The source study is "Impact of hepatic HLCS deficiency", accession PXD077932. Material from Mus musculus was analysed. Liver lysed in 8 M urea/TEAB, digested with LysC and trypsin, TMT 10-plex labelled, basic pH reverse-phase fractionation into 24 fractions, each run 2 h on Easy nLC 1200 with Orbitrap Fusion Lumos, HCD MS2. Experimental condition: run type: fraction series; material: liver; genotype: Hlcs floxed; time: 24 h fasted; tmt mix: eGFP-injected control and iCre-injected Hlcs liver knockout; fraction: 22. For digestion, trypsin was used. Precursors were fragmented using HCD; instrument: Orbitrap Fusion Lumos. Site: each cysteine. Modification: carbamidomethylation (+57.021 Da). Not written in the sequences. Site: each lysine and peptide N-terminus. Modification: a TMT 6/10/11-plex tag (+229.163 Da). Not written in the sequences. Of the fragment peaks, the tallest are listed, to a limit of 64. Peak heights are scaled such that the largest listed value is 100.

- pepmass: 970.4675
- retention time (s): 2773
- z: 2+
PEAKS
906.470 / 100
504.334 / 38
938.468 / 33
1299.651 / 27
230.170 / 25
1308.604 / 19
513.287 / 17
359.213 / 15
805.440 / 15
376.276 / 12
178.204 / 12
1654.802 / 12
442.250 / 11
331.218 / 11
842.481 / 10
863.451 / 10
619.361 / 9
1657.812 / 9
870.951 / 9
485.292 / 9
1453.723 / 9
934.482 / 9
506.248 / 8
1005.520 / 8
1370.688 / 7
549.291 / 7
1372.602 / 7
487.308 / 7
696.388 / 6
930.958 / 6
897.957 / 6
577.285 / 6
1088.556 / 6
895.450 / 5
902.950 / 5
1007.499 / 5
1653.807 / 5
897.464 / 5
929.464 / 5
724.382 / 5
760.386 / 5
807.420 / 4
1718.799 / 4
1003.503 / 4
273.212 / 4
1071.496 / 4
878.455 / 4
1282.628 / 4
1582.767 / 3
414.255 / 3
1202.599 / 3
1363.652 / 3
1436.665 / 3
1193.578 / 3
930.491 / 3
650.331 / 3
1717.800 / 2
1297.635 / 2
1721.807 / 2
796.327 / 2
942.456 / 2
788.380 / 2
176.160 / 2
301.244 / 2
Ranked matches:
#1 EM[+15.9949]APNM[+15.9949]AEWDQK (0.99)
Modified residues: oxidation on M2 and oxidation on M6; Formula: C77[13C]8H132N18[15N]2O27S2; Monoisotopic mass: 1938.9221 Da; Precursor error: -0.9 ppm; Share of listed intensity explained: 50%; Bonds covered: 10 of 11; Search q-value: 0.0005; Protein match: Isobutyryl-CoA dehydrogenase, mitochondrial (Acad8, Q9D7B6); Position in protein: 57-68; Precursor neutral mass: 1938.920 Da; Order not fixed by the main ion series: P4-N5
Assignments: 376.276 [y(1)] | 504.334 [y(2)] | 619.361 [y(3)] | 805.440 [y(4)] | 934.482 [y(5)] | 1005.520 [y(6)] | 1363.652 [y(9)] | 359.213 [b(1)] | 506.248 [b(2)] | 577.285 [b(3)] | 788.380 [b(5)] | 487.308 [y(2)-NH3] | 1088.556 [y(7)-CH4SO] | 1202.599 [y(8)-CH4SO] | 1299.651 [y(9)-CH4SO] | 1370.688 [y(10)-CH4SO] | 442.250 [b(2)-CH4SO] | 513.287 [b(3)-CH4SO] | 724.382 [b(5)-CH4SO] | 942.456 [b(7)-CH4SO] | 1071.496 [b(8)-CH4SO] | 1372.602 [b(10)-CH4SO] | 331.218 [a(1)] | 549.291 [a(3)] | 760.386 [a(5)] | 938.468 [parent-CH4SO++] | 230.170 [whole tag]